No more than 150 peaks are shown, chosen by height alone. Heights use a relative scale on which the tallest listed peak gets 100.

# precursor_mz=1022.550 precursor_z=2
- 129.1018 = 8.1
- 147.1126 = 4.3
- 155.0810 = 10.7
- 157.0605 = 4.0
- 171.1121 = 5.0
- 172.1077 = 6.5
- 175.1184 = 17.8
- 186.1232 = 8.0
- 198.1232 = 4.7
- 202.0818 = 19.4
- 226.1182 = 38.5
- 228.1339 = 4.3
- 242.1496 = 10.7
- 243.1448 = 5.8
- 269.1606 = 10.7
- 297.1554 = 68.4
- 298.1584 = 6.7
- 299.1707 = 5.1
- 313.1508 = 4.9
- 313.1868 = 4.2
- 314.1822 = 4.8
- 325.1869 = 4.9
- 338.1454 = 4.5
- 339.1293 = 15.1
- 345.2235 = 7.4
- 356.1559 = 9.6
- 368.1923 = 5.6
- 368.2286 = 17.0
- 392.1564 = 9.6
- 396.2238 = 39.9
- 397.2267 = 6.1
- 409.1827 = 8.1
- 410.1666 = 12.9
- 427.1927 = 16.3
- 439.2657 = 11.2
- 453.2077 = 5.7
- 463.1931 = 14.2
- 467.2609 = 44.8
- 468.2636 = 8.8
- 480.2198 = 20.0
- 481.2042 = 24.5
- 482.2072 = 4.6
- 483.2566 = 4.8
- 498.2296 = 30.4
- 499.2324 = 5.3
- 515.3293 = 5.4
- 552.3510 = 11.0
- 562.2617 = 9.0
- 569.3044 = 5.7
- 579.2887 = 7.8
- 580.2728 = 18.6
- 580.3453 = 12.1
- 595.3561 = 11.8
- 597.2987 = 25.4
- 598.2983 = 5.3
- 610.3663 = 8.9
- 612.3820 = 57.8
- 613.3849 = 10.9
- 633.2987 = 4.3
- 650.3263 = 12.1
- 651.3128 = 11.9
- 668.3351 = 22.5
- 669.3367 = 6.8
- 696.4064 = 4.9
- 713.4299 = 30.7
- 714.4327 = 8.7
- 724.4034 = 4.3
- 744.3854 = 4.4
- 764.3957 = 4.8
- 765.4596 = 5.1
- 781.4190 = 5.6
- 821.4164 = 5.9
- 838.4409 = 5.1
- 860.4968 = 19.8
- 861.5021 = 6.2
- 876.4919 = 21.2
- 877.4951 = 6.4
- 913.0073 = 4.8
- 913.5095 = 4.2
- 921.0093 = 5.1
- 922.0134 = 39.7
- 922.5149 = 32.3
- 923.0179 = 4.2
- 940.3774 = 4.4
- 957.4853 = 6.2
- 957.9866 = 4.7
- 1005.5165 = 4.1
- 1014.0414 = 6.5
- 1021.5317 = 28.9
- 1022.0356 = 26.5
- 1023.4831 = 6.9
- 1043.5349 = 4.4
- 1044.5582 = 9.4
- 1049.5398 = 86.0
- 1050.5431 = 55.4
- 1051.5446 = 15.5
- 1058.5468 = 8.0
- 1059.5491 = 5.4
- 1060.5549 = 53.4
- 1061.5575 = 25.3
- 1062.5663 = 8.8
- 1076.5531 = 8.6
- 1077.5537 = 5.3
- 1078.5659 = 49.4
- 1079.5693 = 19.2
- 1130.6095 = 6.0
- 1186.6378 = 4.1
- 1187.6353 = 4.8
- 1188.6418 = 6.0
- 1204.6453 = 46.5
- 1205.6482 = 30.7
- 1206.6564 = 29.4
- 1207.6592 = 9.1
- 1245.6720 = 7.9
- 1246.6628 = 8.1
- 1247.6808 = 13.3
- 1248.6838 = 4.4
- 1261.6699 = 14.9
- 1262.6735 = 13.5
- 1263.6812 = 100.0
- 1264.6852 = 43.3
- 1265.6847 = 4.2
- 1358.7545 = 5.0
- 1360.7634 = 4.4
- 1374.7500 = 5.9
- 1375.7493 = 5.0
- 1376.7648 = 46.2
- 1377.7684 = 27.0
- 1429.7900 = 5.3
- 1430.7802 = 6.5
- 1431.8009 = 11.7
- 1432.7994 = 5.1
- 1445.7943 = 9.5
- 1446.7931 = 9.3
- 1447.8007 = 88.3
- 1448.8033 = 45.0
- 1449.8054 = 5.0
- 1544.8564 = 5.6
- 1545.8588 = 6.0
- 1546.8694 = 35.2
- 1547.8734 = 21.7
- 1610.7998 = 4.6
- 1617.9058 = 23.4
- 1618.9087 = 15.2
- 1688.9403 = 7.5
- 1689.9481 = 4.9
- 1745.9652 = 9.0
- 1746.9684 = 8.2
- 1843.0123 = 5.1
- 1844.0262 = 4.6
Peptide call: SNPGAAVAIGKW[+31.9898]FTPGLGLR
Assignment confidence: 90%
Modifications: dioxidation on W12; Elemental formula: C93H146N26O26; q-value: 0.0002; Precursor neutral mass: 2043.085 Da
Fragment annotation:
internal PG: 155.08
internal AV: 171.11
y1+: 175.12
internal GK: 186.12
b2+: 202.08
internal PGA: 226.12
internal GLG: 228.13
internal AAV: 242.15
internal PGAA: 297.16
internal PGAA isotope: 298.16
internal GAAV: 299.17
internal AAVA: 313.19
internal PGLG: 325.19
b4-H2O+: 338.15
b4-NH3+: 339.13
y3+: 345.22
b4+: 356.16
internal PGAAV: 396.22
internal PGAAV isotope: 397.23
b5-H2O+: 409.18
b5-NH3+: 410.17
b5+: 427.19
internal PGAAVA: 467.26
internal PGAAVA isotope: 468.26
b6-H2O+: 480.22
b6-NH3+: 481.20
b6-NH3+ isotope: 482.21
b6+: 498.23
b6+ isotope: 499.23
y5+: 515.33
a7+: 569.30
b7-H2O+: 579.29
b7-NH3+: 580.27
y6-NH3+: 595.36
b7+: 597.30
b7+ isotope: 598.30
y6+: 612.38
y6+ isotope: 613.38
b8-H2O+: 650.33
b8-NH3+: 651.31
b8+: 668.34
b8+ isotope: 669.34
y7-NH3+: 696.41
y7+: 713.43
y7+ isotope: 714.43
y13++: 724.40
b9-NH3+: 764.40
b9+: 781.42
b10-NH3+: 821.42
b10+: 838.44
y8+: 860.50
y8+ isotope: 861.50
y18-H2O++: 913.01
y18-H2O++ isotope: 913.51
y18++: 922.01
y18++ isotope: 922.51
y18++ 2nd isotope: 923.02
precursor-NH3++: 1014.04
y9-H2O+: 1060.55
y9-H2O+ isotope: 1061.56
y9-H2O+ 2nd isotope: 1062.57
y9+: 1078.57
y9+ isotope: 1079.57
y10-H2O+: 1188.64
y11-H2O+: 1245.67
y11-NH3+: 1246.66
y11+: 1263.68
y11+ isotope: 1264.69
y11+ 2nd isotope: 1265.68
y12-H2O+: 1358.75
y12+: 1376.76
y12+ isotope: 1377.77
y13-H2O+: 1429.79
y13-NH3+: 1430.78
y13+: 1447.80
y13+ isotope: 1448.80
y13+ 2nd isotope: 1449.81
y14+: 1546.87
y14+ isotope: 1547.87
y15+: 1617.91
y15+ isotope: 1618.91
y16+: 1688.94
y16+ isotope: 1689.95
y17+: 1745.97
y17+ isotope: 1746.97
y18+: 1843.01
y18+ isotope: 1844.03

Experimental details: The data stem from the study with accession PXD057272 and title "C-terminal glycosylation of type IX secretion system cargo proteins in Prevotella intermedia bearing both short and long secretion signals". The sample under study is from Prevotella intermedia ATCC 25611 = DSM 20706. Experimental condition: strain: ATCC 25611; medium: brain-heart infusion and tryptic soy broth with hemin, vitamin K and cysteine; time: 24 h growth. The sample was digested using trypsin. Tandem mass spectra were obtained on Orbitrap Fusion Lumos.